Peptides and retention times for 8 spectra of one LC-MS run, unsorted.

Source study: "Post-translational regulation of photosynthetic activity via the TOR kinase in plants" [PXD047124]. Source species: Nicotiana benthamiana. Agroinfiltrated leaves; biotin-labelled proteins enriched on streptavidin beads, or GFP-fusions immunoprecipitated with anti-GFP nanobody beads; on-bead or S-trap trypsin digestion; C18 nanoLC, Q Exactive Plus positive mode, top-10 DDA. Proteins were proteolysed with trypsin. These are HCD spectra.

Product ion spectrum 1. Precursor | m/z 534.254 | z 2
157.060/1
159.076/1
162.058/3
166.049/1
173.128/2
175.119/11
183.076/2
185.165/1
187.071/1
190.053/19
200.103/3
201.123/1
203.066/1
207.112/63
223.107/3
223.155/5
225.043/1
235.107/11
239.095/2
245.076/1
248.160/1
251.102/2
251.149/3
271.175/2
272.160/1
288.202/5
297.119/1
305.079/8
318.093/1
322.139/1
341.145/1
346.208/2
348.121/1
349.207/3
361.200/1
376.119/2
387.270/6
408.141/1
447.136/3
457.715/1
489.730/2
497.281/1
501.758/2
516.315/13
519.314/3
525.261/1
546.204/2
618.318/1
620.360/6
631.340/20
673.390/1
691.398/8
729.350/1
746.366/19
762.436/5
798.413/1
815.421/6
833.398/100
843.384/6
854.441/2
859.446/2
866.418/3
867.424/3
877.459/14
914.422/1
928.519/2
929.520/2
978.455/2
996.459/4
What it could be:
1. AYSDDEVIR	high, 99%
Explained peaks: 833.398: y7 | 207.112: a2 | 631.340: y5 | 746.366: y6 | 516.315: y4 | 235.107: b2 | 175.119: y1 | 387.270: y3 | 288.202: y2 | 996.459: y8 | 223.107: int(YS-CO) | 447.136: int(SDDE) | 489.730: y8-H2O²⁺ | 271.175: y2-NH3 | 978.455: y8-H2O | 251.102: int(YS) | 318.093: int(SDD) | 322.139: b3 | 245.076: int(DE) | 203.066: int(SD)
Retention time: 16.9 min

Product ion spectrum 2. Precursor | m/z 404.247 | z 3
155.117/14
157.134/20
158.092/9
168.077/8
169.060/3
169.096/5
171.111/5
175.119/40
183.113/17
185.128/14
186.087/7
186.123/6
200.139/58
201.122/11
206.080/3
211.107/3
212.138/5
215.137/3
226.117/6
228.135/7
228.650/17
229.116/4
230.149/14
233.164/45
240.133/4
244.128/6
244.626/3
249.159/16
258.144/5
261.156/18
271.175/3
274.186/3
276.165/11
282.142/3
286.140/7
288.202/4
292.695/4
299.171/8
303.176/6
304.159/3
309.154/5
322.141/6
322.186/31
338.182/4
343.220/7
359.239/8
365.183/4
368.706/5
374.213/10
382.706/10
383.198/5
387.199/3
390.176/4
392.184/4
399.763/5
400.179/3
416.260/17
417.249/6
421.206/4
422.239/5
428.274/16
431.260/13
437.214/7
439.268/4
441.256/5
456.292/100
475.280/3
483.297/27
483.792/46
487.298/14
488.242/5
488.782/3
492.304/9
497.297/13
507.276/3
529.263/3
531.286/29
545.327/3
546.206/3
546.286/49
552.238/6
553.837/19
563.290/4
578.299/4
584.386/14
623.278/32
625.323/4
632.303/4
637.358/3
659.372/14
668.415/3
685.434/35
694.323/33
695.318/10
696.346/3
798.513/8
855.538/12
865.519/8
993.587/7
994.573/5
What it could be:
1. INGIQNVLALR	fairly high, 90%
Explained peaks: 200.139: a2 | 483.792: y9-NH3²⁺ | 175.119: y1 | 685.434: y6 | 158.092: y1-NH3 | 492.304: y9²⁺ | 359.239: y3 | 299.171: int(GIQ) | 228.135: b2 | 343.220: y6²⁺ | 288.202: y2 | 211.107: b2-NH3 | 668.415: y6-NH3 | 271.175: y2-NH3
Retention time: 18.9 min

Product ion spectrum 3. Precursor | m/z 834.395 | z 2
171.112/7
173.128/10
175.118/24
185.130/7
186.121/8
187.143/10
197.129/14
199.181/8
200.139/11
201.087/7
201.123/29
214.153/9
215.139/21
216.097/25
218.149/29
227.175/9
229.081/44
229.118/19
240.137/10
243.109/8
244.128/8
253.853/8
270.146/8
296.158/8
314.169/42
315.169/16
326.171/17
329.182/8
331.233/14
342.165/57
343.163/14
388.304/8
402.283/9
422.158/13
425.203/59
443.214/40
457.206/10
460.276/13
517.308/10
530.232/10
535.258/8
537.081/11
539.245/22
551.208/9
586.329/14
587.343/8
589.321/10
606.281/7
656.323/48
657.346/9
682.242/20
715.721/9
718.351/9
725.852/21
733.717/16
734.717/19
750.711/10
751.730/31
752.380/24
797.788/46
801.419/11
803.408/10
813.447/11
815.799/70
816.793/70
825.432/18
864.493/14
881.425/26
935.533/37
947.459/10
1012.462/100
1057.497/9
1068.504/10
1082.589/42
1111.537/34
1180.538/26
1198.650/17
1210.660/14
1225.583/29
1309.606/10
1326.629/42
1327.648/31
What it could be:
1. [Acetyl]-GEITNVMEYEEIAK	high, 99%
Explained peaks: 1012.462: y8 | 425.203: b4-H2O | 342.165: b3 | 656.323: b6 | 229.081: b2 | 1326.629: y11 | 314.169: a3 | 443.214: b4 | 1111.537: y9 | 218.149: y2 | 1225.583: y10 | 201.123: y2-NH3 | 881.425: y7 | 216.097: int(TN) | 752.380: y6 | 539.245: b5-H2O | 215.139: int(IT) | 197.129: int(IT-H2O) | 331.233: y3 | 422.158: int(EYE) | 460.276: y4 | 200.139: y2-H2O | 1309.606: y11-NH3 | 187.143: int(IT-CO) | 589.321: y5 | 329.182: int(ITN) | 185.130: int(IA) | 201.087: a2
Retention time: 42.1 min

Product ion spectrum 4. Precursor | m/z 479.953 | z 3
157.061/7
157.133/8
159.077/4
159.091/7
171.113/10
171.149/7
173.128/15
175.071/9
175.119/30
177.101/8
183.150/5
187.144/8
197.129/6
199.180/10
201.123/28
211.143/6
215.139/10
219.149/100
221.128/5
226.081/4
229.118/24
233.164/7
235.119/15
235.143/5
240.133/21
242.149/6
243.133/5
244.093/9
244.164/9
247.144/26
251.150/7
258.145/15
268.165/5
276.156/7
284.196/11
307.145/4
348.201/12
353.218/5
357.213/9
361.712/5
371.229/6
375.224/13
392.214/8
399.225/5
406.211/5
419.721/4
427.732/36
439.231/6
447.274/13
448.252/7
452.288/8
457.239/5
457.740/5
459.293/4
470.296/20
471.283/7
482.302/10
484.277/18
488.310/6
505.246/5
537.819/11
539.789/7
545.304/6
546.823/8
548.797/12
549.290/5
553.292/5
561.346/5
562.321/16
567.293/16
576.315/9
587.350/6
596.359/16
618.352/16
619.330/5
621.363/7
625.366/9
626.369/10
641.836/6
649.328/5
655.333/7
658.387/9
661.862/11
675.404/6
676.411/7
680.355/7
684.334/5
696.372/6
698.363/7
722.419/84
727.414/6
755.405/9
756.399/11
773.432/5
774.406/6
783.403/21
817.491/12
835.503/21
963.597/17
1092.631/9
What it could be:
1. FVVEKLPHIVEK	high, 99%
Explained peaks: 219.149: a2 | 722.419: y6 | 247.144: b2 | 835.503: y7 | 470.296: y4-H2O | 963.597: y8 | 596.359: y10²⁺ | 258.145: y2-H2O | 447.274: int(PHIV) | 375.224: y3 | 817.491: y7-H2O | 348.201: int(LPH) | 537.819: y9-H2O²⁺ | 482.302: y8²⁺ | 576.315: int(PHIVE) | 1092.631: y9 | 625.366: y5 | 357.213: y3-H2O | 546.823: y9²⁺ | 471.283: y4-NH3 | 276.156: y2 | 587.350: y10-H2O²⁺ | 488.310: y4 | 371.229: int(EKL) | 361.712: y6²⁺ | 457.239: b4-H2O | 353.218: int(EKL-H2O)
Retention time: 29.7 min

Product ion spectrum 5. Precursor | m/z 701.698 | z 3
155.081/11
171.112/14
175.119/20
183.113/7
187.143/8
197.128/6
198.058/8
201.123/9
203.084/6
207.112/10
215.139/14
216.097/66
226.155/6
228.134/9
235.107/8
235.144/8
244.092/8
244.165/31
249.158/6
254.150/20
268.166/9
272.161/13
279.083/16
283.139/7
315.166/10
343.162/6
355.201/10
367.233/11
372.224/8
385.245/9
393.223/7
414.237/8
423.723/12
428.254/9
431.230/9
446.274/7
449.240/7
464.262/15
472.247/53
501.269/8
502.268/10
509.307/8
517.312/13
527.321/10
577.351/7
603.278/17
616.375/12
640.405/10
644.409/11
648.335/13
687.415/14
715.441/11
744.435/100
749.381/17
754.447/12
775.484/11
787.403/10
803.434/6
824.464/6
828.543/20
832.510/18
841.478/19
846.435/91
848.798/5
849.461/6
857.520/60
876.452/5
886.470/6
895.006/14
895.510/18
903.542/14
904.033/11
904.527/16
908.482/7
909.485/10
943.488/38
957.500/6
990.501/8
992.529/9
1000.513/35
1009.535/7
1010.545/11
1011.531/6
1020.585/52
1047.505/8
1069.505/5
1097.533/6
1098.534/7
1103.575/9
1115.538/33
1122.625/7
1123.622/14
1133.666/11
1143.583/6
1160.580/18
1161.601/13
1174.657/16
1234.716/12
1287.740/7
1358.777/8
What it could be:
1. IGDKLLNSFDGPPTFEQPK	high, 99%
Explained peaks: 846.435: y7 | 472.247: y8²⁺ | 943.488: y8 | 1000.513: y9 | 1115.538: y10 | 244.165: y2 | 841.478: b8 | 1160.580: b11 | 749.381: y6 | 603.278: int(PTFEQ) | 171.112: b2 | 648.335: y5 | 754.447: b7 | 423.723: y7²⁺ | 909.485: y16²⁺ | 640.405: b6 | 315.166: int(LNS) | 527.321: b5 | 355.201: y3-NH3 | 1103.575: b10 | 428.254: int(LLNS) | 501.269: y4 | 372.224: y3 | 414.237: b4 | 509.307: b5-H2O | 1098.534: y10-H2O M+1 | 1143.583: b11-NH3 | 226.155: y2-H2O | 824.464: b8-NH3 | 1097.533: y10-H2O
Retention time: 39.0 min

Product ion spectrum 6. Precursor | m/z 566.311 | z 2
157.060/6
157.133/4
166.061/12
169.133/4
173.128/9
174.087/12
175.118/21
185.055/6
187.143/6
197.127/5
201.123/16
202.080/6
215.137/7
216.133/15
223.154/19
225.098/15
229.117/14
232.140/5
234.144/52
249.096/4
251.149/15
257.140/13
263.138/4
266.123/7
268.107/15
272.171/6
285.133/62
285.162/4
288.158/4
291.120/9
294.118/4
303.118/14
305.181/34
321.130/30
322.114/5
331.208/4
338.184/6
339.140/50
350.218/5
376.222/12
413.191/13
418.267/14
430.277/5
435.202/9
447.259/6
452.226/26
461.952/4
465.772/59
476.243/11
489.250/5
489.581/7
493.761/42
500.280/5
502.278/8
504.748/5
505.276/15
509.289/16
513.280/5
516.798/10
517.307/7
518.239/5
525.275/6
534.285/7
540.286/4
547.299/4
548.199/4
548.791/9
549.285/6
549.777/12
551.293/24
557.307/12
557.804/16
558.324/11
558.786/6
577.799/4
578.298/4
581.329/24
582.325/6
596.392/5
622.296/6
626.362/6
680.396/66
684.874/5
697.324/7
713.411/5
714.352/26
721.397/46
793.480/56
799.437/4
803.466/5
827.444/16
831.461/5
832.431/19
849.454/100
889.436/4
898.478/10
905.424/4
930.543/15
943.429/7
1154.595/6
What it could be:
1. NSHIVYLASK	high, 99%
Explained peaks: 680.396: y6 | 465.772: y8²⁺ | 793.480: y7 | 234.144: y2 | 339.140: b3 | 305.181: y3 | 321.130: b3-H2O | 452.226: b4 | 714.352: b6 | 551.293: b5 | 581.329: y5 | 223.154: int(HI-CO) | 557.804: precursor-NH3²⁺ | 509.289: y9²⁺ | 827.444: b7 | 251.149: int(HI) | 216.133: y2-H2O | 225.098: int(SH) | 930.543: y8 | 418.267: y4 | 557.307: precursor-H2O²⁺ | 174.087: a2 | 376.222: int(IVY) | 898.478: b8 | 435.202: b4-NH3 | 697.324: b6-NH3 | 338.184: int(SHI) | 185.055: b2-NH3 | 447.259: int(VYLA) | 202.080: b2 | 350.218: int(HIV) | 322.114: b3-NH3 | 513.280: int(HIVY) | 500.280: y9-H2O²⁺ | 263.138: int(VY) | 288.158: y3-NH3
Retention time: 17.7 min

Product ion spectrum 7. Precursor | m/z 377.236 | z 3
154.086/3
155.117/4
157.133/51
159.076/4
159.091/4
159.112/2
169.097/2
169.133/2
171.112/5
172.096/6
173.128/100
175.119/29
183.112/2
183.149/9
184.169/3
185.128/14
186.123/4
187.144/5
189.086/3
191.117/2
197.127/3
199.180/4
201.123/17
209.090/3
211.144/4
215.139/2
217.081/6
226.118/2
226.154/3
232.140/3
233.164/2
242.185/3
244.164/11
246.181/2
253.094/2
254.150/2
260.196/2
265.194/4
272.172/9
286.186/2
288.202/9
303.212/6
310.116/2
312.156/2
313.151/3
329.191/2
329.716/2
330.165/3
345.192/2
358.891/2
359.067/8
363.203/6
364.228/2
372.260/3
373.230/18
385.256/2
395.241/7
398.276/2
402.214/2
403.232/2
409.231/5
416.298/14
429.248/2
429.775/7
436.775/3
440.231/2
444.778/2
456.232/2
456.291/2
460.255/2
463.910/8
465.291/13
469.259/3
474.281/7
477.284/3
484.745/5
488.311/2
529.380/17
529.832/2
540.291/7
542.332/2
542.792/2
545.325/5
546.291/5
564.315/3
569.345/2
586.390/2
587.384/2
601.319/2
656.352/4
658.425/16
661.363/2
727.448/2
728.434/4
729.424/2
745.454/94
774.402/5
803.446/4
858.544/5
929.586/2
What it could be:
1. TVAISEIIKR	high, 99%
Explained peaks: 173.128: a2 | 745.454: y6 | 157.133: int(AI-CO) | 175.119: y1 | 373.230: y6²⁺ | 529.380: y4 | 201.123: b2 | 658.425: y5 | 416.298: y3 | 185.128: int(AI) | 465.291: y8²⁺ | 244.164: a3 | 429.775: y7²⁺ | 217.081: int(SE) | 303.212: y2 | 171.112: int(VA) | 858.544: y7 | 728.434: y6-NH3 | 265.194: y4²⁺ | 189.086: int(SE-CO) | 330.165: int(ISE) | 242.185: int(IK) | 183.112: b2-H2O | 364.228: y6-H2O²⁺ | 727.448: y6-H2O | 329.716: y5²⁺ | 312.156: int(ISE-H2O) | 601.319: b6 | 254.150: b3-H2O | 286.186: y2-NH3 | 929.586: y8 | 456.291: y8-H2O²⁺
Retention time: 22.9 min

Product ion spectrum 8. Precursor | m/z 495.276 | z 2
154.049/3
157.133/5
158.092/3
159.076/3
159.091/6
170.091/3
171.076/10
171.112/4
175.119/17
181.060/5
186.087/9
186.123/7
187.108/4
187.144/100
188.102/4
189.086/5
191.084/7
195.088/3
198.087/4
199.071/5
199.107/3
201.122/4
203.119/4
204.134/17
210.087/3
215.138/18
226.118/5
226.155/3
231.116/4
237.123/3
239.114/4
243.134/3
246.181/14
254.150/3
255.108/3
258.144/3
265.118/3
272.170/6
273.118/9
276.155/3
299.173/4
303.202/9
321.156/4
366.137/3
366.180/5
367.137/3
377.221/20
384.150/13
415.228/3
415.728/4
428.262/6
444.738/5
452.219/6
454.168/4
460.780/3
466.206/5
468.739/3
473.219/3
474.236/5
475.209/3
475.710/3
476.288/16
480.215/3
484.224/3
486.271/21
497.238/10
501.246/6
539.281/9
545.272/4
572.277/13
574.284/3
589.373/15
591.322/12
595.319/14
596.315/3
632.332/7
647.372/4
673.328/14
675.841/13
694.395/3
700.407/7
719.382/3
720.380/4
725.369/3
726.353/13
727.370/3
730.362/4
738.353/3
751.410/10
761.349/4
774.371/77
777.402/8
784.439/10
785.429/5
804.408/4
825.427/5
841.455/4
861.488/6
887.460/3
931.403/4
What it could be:
1. QSGQLVMVK	high, 99%
Explained peaks: 486.271: precursor-H2O²⁺ | 377.221: y3 | 476.288: y4 | 589.373: y5 | 246.181: y2 | 595.319: b6-H2O | 384.150: b4-NH3 | 726.353: b7-H2O | 497.238: b5-NH3 | 273.118: b3 | 700.407: y6-NH3 | 861.488: y8 | 199.071: b2-NH3 | 825.427: b8-H2O | 198.087: b2-H2O | 188.102: a2 | 299.173: int(GQL) | 255.108: b3-H2O
Retention time: 17.3 min